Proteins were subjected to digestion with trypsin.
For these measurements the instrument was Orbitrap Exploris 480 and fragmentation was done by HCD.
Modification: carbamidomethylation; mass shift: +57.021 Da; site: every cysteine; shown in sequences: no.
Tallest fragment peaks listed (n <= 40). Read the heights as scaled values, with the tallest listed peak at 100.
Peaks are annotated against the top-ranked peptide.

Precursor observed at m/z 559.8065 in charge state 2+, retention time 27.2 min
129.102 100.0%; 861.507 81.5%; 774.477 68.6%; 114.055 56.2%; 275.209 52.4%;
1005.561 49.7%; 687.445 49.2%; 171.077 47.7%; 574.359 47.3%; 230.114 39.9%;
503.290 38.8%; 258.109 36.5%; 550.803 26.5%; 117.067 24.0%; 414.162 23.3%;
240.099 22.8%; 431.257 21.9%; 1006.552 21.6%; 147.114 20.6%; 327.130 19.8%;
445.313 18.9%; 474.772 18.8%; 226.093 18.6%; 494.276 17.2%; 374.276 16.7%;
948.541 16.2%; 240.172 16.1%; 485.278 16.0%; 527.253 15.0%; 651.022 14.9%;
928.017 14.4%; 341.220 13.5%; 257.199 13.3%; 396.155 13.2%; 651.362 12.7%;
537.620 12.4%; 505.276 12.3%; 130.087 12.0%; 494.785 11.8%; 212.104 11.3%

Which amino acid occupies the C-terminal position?
That is lysine (K).

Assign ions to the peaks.
147.11 y1 +K | 275.21 y2 +K | 374.28 y3 +V | 445.31 y4 +A | 574.36 y5 +E | 687.45 y6 +I | 774.48 y7 +S | 861.51 y8 +S | 431.26 y8(2+) | 948.54 y9 +S | 474.77 y9(2+) | 1005.56 y10 +G | 503.29 y10(2+) | 114.06 b1 +[+42.0106]-A | 171.08 b2 +G | 258.11 b3 +S | 129.10 y1-18 | 130.09 y1-17 | 257.20 y2-18 | 494.28 y10-18(2+) | 240.10 b3-18 | 327.13 b4-18 | 414.16 b5-18 | 527.25 b6-18 | 230.11 a3 | 550.80 prec-18(2+)

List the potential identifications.
[+42.0106]-AGSSSIEAVKK
Chance of being right: 99%

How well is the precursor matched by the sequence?
From the calculated m/z, 559.8062, an error of +0.5 ppm follows.

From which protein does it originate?
Tropomyosin beta chain isoform X5 (TPM2, A0ABM5FUX5, Pogona vitticeps), residues 2 to 12.

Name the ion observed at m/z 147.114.
mz=147.114; ion=y1; description=the last residue (K), charge 1+